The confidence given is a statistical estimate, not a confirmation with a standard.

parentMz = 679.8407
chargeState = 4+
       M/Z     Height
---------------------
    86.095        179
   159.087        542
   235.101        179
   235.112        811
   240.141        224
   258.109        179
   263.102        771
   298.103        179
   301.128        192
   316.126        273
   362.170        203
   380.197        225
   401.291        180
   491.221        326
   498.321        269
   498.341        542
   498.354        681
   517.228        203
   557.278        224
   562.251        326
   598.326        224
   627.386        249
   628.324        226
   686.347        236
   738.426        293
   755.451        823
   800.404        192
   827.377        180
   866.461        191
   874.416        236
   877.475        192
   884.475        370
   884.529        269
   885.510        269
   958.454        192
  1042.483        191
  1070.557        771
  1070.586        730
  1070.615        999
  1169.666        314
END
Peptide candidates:
1. DFVEAPSQMLENWVWEQEPLLR | 90%
PTMs: none; Calculated mass: 2715.3003 Da; Cleavages seen: 10 of 21; Protein: Thimet oligopeptidase (THOP1, P52888)
Identified fragments: 86.095 [L/I immonium], 235.112 [a2], 258.109 [int EQ], 263.102 [b2], 301.128 [int NW], 362.170 [b3], 401.291 [y3], 491.221 [b4], 498.341 [y4], 557.278 [int PSQML], 562.251 [b5], 627.386 [y5], 738.426 [y6-NH3], 755.451 [y6], 866.461 [y7-H2O], 884.475 [y7], 1070.557 [y8]

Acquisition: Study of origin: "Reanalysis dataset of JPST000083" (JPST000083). Organism: Homo sapiens. Deep proteome profiling of a human induced pluripotent stem cell line by single-shot LC-MS/MS on a two-meter monolithic silica C18 capillary column without prefractionation. there are no experimental groups. The proteins were cleaved with trypsin. Acquisition instrument: TripleTOF 5600.